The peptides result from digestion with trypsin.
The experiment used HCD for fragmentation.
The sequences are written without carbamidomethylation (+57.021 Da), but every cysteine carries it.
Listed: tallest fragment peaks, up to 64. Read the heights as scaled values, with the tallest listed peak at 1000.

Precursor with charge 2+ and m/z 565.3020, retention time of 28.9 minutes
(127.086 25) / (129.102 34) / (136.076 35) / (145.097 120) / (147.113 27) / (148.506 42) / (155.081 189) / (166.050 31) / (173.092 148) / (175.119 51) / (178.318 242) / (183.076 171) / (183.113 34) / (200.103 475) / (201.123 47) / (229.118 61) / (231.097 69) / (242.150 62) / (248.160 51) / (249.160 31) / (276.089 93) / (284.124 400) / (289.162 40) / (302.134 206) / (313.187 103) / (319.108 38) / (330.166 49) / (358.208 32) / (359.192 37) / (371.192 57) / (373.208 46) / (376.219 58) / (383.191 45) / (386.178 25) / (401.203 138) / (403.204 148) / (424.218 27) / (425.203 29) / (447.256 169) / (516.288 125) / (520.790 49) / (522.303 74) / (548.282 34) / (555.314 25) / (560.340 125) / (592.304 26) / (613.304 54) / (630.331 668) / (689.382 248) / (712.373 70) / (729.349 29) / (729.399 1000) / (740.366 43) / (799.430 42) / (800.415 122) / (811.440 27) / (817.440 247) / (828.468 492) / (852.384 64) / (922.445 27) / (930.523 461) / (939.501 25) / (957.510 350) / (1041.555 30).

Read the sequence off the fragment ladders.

Charge 2+ and m/z 565.3020 put the neutral mass of the precursor at 1128.589 Da.

y series, reading in from the C-terminus, initial value water plus a proton (19.018):
y1 175.119: +156.101 = R
y2 289.162: +114.043 = N
y3 403.204: +114.042 = N
y4 516.288: +113.084 = L/I
y5 630.331: +114.043 = N
y6 729.399: +99.068 = V
y7 828.468: +99.069 = V
y8 957.510: +129.042 = E
The gap from the last y ion to the whole peptide (MH+) is 172.09, which corresponds to a gap (could be A + T, in either order)

b ions, from the N-terminus, starting at a proton (1.007):
b2 173.092: +172.085 = a gap (could be A + T, in either order)
b3 302.134: +129.042 = E
b4 401.203: +99.069 = V

That gives {172.085}EVVNLNNR; these steps do not settle the rest. Read L as L or I.

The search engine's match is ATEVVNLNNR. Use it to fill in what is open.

AT accounts for the 172.085 gap (calc. 172.085).
Calculated mass 1128.589 Da; observed 1128.589 Da.

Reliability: high
Marked peaks: a2 = 145.097, b2-H2O = 155.081, b2 = 173.092, y1 = 175.119, EV-CO internal = 201.123, EV internal = 229.118, TE internal = 231.097, b3-H2O = 284.124, y2 = 289.162, b3 = 302.134, VVN internal = 313.187, TEV internal = 330.166, a4 = 373.208, b4-H2O = 383.191, y3-NH3 = 386.178, b4 = 401.203, y3 = 403.204, y4 = 516.288, y5-NH3 = 613.304, y5 = 630.331, y6-NH3 = 712.373, y6 = 729.399, y7-NH3 = 811.440, y7 = 828.468, y8-H2O = 939.501, y8 = 957.510